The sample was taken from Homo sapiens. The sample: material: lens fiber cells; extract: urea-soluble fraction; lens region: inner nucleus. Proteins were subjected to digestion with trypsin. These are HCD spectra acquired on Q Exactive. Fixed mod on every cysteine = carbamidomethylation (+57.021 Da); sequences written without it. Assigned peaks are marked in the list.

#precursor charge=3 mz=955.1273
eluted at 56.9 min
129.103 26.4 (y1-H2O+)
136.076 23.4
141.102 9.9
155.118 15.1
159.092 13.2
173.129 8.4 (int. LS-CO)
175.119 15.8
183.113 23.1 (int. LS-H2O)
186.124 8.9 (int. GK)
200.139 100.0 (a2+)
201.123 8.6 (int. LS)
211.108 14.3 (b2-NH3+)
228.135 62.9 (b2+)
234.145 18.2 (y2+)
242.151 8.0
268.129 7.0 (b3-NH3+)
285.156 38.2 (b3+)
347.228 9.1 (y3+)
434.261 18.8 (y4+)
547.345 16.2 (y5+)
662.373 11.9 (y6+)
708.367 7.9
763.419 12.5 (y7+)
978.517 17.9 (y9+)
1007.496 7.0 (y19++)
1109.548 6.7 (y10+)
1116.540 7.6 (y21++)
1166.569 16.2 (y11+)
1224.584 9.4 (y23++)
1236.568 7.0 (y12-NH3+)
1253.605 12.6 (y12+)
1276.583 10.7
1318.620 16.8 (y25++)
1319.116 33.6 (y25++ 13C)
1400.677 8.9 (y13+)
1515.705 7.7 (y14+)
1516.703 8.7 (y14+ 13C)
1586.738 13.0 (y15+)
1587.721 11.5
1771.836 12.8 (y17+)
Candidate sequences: {"NLGMTDAFELGKADFSGMSQTDLSLSK": "99%"}
PTMs: none
Formula: C122H195N31O44S2
Calculated mass: 2862.3416 Da
Precursor mass error: +6.5 ppm
Matched intensity: 83%
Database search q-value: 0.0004
Observed mass: 2862.360 Da
Order not fixed by the main ion series: N1-L2, T5-D6, A7-F8, E9-L10, G11-K12, S19-Q20, S26-K27